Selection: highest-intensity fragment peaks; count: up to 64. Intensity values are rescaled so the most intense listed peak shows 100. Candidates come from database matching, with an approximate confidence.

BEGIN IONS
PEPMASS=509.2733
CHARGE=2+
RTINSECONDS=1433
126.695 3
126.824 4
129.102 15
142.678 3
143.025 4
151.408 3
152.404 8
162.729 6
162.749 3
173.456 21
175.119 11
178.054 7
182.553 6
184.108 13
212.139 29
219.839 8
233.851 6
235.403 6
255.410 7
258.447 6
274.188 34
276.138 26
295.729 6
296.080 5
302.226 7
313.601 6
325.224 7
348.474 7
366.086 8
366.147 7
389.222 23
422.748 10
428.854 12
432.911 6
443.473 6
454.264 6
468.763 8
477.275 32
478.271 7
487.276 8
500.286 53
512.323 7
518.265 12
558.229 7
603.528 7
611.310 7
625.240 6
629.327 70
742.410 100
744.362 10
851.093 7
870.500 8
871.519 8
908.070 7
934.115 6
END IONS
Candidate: M[+15.9949]KIEPEVR
Certainty: 0.99
Not ruled out: nothing close
Theoretical neutral mass: 1016.5325 Da; Error: -0.4 ppm; Matched intensity: 59%; Cleavages seen: 6 of 7; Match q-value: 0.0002; Source protein: SnoaL-like domain-containing protein (cbdbA50, A0A916NU29); Protein positions: 1-8; Organism: Dehalococcoides mccartyi; Precursor neutral mass: 1016.532 Da; Residues the ladder does not order: P5-E6
Annotated peaks: y1 175.119 | b2-CH4SO 212.139 | y2 274.188 | b2 276.138 | b3-CH4SO 325.224 | b3 389.222 | b4-CH4SO 454.264 | prec-CH4SO^2 477.275 | y4 500.286 | b4 518.265 | y5-H2O 611.310 | y5 629.327 | y6 742.410 | b6 744.362 | y7 870.500

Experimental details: The sample is from Dehalococcoides mccartyi CBDB1. Experimental condition: strain: CBDB1; material: cells; medium: carbonate-buffered synthetic medium with acetate, hydrogen and 1,2,3-trichlorobenzene. Proteolysis: trypsin.